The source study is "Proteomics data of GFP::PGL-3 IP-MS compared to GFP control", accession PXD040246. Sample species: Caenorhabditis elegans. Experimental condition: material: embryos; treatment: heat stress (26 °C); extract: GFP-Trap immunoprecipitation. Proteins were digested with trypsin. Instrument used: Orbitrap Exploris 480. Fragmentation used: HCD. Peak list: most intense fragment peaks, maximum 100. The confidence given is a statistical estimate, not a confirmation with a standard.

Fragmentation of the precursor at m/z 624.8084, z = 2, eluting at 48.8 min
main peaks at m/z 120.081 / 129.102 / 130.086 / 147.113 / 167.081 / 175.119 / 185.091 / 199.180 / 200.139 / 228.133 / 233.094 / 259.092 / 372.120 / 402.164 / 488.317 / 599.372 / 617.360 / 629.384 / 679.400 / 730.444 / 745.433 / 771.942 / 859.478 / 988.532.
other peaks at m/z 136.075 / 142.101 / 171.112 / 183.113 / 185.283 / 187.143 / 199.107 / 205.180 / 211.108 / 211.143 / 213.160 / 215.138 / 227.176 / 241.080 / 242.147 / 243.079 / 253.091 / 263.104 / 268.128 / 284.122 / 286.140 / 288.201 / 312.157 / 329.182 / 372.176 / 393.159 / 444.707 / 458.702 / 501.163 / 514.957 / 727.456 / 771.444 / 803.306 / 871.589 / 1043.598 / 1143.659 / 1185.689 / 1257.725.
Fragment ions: 175.119 = y(1), 288.201 = y(2), 488.317 = y(4), 617.360 = y(5), 730.444 = y(6), 859.478 = y(7), 988.532 = y(8), 243.079 = b(2)-H2O, 372.120 = b(3)-H2O, 501.163 = b(4)-H2O, 233.094 = a(2), 372.176 = internal EEL
Best match: EMEELESILR [0.99]
Elemental formula: C52H89N13O20S | Monoisotopic mass: 1247.6068 Da | Precursor mass error: -3.6 ppm | Share of listed intensity explained: 28% | Backbone bonds with an ion: 7 of 9 | Protein match: BZIP domain-containing protein (gei-4, H2L0F6) | Taxon: Caenorhabditis elegans | Measured neutral mass: 1247.602 Da